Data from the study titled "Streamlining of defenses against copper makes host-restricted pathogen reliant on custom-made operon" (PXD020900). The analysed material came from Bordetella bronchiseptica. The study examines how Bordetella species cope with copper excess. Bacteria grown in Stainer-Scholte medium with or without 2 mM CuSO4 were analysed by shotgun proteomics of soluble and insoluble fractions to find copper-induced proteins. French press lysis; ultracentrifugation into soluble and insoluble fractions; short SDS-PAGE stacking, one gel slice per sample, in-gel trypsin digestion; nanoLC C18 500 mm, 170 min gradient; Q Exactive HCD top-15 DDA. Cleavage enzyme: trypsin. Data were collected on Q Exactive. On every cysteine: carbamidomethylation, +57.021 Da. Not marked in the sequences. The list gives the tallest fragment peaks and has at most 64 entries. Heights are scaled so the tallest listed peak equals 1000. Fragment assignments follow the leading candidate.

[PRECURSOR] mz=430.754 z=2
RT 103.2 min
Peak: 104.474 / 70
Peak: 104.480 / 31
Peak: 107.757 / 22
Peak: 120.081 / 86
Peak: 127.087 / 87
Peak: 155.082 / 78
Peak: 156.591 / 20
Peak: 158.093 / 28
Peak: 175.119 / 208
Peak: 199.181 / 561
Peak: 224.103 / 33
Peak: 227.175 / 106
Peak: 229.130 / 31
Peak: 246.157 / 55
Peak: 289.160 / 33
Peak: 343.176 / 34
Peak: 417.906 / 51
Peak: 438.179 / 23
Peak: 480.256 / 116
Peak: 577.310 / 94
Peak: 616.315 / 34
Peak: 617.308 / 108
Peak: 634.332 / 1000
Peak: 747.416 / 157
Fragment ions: 175.119 -> y1, 246.157 -> y2, 480.256 -> y4, 577.310 -> y5, 289.160 -> y5(2+), 634.332 -> y6, 747.416 -> y7, 227.175 -> b2, 158.093 -> y1-NH3, 229.130 -> y2-NH3, 616.315 -> y6-H2O, 617.308 -> y6-NH3, 199.181 -> a2, 127.087 -> int. GP-CO, 155.082 -> int. GP, 120.081 -> Imm-F
Peptide call: IIGPSFAR (99%)
Mods: none
Molecular formula: C40H65N11O10
Calculated mass: 859.4916 Da
Intensity explained: 91%
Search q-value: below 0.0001
Taxon: Bordetella bronchiseptica